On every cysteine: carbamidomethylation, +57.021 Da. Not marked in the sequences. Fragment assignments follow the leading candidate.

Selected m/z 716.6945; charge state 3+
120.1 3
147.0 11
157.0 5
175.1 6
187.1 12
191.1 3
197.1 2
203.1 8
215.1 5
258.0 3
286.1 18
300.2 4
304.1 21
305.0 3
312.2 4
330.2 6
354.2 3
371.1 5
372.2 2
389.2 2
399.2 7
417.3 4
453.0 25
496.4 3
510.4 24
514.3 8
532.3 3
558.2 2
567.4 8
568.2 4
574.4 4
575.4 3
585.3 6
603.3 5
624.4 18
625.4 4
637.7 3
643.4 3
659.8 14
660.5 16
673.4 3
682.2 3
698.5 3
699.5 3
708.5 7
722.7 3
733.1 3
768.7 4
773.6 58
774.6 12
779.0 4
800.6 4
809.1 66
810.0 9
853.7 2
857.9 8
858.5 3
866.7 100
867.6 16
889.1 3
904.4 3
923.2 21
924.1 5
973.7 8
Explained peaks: y9 = 904.4, y9²⁺ = 453.0, y10²⁺ = 510.4, y12²⁺ = 624.4, y13²⁺ = 659.8, y15²⁺ = 773.6, y16²⁺ = 809.1, y17²⁺ = 866.7, y18²⁺ = 923.2, y19²⁺ = 973.7, b2 = 203.1, b3 = 304.1, b3-H2O = 286.1, b4-H2O = 399.2, b5-H2O = 514.3, b6-H2O = 585.3, imm(F) = 120.1
First choice: SDTLDALNAIDDAAAAAAFRR 0.99
PTMs: none
Precursor mass error: +0.4 ppm
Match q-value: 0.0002
Source protein: DUF1244 domain-containing protein (N4G62_02865, A0ABU5LLZ7)
Position in protein: 2-22

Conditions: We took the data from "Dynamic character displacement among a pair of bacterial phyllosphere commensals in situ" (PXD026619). The study covers Rhizobium sp. Leaf68 and Sphingomonas sp. Leaf257. The proteins underwent trypsin digestion. Spectra from Orbitrap Fusion, fragmentation method HCD. Fragment m/z values are accurate only to about 0.5.